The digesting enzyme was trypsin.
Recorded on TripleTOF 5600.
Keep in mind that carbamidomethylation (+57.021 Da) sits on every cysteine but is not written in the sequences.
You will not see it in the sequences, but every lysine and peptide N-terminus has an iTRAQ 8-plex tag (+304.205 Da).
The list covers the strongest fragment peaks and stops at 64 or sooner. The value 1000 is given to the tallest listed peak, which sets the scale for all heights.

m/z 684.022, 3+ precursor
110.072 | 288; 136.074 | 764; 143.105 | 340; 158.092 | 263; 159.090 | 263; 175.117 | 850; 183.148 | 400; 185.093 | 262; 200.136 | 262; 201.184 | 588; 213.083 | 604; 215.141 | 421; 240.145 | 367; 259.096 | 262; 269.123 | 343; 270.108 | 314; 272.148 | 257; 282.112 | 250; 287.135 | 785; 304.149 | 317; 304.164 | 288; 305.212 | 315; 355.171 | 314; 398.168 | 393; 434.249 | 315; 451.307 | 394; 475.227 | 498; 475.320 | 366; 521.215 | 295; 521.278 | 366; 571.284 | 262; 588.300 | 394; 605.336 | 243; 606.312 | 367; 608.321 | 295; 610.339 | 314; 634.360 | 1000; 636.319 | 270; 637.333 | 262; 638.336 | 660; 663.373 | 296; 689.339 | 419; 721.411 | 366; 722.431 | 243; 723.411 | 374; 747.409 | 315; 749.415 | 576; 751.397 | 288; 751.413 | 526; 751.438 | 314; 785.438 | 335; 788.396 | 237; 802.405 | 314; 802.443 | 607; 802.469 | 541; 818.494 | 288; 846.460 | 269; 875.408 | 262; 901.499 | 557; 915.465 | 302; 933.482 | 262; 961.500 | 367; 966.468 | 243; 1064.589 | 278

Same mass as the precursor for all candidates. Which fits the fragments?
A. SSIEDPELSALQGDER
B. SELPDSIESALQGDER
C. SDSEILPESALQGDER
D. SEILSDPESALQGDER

Candidate B.

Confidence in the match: confident
Peak assignments: 158.09 -> y1-NH3 | 175.12 -> y1 | 287.14 -> y2-NH3 | 304.16 -> y2 | 305.21 -> intact tag | 521.28 -> b2 | 634.36 -> b3 | 788.40 -> y7 | 846.46 -> b5 | 875.41 -> y8 | 915.47 -> b6-H2O | 933.48 -> b6